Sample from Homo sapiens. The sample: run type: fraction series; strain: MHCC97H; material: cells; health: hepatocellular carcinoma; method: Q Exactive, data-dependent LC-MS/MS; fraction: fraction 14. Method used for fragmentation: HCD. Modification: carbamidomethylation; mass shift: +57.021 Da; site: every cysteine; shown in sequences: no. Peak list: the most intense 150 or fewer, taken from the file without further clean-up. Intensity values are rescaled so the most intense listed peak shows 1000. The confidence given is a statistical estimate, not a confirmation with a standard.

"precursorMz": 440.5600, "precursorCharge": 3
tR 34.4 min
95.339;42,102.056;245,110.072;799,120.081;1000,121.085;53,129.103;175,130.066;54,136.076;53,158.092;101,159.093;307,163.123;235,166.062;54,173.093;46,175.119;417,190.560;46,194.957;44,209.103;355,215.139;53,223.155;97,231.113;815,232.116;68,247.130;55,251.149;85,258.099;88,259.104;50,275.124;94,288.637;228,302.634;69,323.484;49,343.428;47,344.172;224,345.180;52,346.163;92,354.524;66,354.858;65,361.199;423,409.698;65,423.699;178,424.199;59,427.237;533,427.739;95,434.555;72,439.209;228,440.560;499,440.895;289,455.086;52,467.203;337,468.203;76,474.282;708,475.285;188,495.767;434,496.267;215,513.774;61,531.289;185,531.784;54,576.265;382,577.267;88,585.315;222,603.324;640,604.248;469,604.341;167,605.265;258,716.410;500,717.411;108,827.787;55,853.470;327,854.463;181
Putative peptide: [-17.0265]-QFAHHLELWR
Conf.: 99%
Theoretical neutral mass: 1318.6571 Da; Mass error: +0.8 ppm; Share of listed intensity explained: 78%; Bond coverage: 8 of 9; Protein match: U3 small nucleolar RNA-associated protein 4 homolog (UTP4, Q969X6); Position in protein: 350-359; Precursor neutral mass: 1318.658 Da
Marked peaks:
175.12: y1
361.20: y2
474.28: y3
603.32: y4
716.41: y5
853.47: y6
427.24: y6(2+)
495.77: y7(2+)
531.29: y8(2+)
354.52: y8(3+)
467.20: b4
302.63: b5(2+)
423.70: b7(2+)
158.09: y1-17
344.17: y2-17
585.32: y4-18
231.11: a2
439.21: a4
434.56: precursor-18(3+)
440.56: precursor(3+)
209.10: int. AH
223.16: int. HL-28
247.13: int. HH-28
251.15: int. HL
275.12: int. HH
346.16: int. AHH
102.06: immonium E
110.07: immonium H
120.08: immonium F
159.09: immonium W
121.09: immonium F 13C
232.12: a2 13C
354.86: y8(3+) 13C
424.20: b7(2+) 13C
427.74: y6(2+) 13C
440.90: precursor(3+) 13C
468.20: b4 13C
475.29: y3 13C
496.27: y7(2+) 13C
717.41: y5 13C